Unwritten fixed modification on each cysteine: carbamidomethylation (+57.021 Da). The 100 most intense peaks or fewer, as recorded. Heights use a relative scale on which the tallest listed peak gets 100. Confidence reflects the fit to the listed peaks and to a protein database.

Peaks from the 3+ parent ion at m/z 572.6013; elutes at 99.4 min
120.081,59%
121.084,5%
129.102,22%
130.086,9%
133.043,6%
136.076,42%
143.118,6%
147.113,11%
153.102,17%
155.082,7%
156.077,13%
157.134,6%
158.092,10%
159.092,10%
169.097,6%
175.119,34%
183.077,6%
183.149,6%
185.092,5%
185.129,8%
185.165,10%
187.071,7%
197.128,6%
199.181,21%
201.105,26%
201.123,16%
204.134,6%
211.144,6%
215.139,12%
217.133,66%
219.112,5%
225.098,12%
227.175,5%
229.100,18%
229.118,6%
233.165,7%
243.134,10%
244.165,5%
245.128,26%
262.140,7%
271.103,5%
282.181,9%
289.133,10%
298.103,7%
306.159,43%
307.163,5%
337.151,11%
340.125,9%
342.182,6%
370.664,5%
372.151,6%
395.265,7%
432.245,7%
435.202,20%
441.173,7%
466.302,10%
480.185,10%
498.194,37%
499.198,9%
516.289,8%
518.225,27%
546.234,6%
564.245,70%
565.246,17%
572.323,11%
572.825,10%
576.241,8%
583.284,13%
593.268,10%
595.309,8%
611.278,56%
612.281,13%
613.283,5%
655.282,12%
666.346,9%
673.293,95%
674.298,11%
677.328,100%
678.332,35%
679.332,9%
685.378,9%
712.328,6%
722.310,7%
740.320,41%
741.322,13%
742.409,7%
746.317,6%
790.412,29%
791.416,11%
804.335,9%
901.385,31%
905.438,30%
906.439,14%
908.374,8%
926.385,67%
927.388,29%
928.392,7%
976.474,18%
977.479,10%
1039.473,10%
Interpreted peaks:
  175.12 y1 +R
  306.16 y2 +M
  435.20 y3 +E
  564.25 y4 +E
  677.33 y5 +L
  790.41 y6 +I
  905.44 y7 +D
  976.47 y8 +A
  225.10 b2 +HS
  340.13 b3 +D
  441.17 b4 +T
  498.19 b5 +G
  611.28 b6 +L
  740.32 b7 +E
  370.66 b7²⁺
  926.39 b9 +AD
  1039.47 b10 +I
  158.09 y1-NH3
  289.13 y2-NH3
  546.23 y4-H2O
  480.19 b5-H2O
  593.27 b6-H2O
  722.31 b7-H2O
  908.37 b9-H2O
  583.28 a6
  712.33 a7
  187.07 int(AD)
  199.18 int(IL-CO)
  201.12 int(DI-CO)
  215.14 int(LE-CO)
  227.18 int(IL)
  229.12 int(DI)
  243.13 int(LE)
  307.16 y2 13C
  499.20 b5 13C
  565.25 y4 13C
  612.28 b6 13C
  613.28 b6 13C2
  678.33 y5 13C
  679.33 y5 13C2
  741.32 b7 13C
  791.42 y6 13C
  906.44 y7 13C
  927.39 b9 13C
  928.39 b9 13C2
  977.48 y8 13C
Top candidate: HSDTGLEADILEEMR - 99%
Modified residues: none; Elemental formula: C70H114N20O28S; Theoretical neutral mass: 1714.7832 Da; Error: -0.7 ppm; Intensity explained: 55%; Bond coverage: 13 of 14; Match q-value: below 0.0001; Observed mass: 1714.782 Da; Stretches of unproven order: H1-S2

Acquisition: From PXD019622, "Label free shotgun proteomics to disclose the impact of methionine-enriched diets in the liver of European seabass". Organism: Dicentrarchus labrax. Experimental condition: material: liver; time: 85 days of feeding. Protein digestion was performed with trypsin. Tandem mass spectra were obtained on Q Exactive.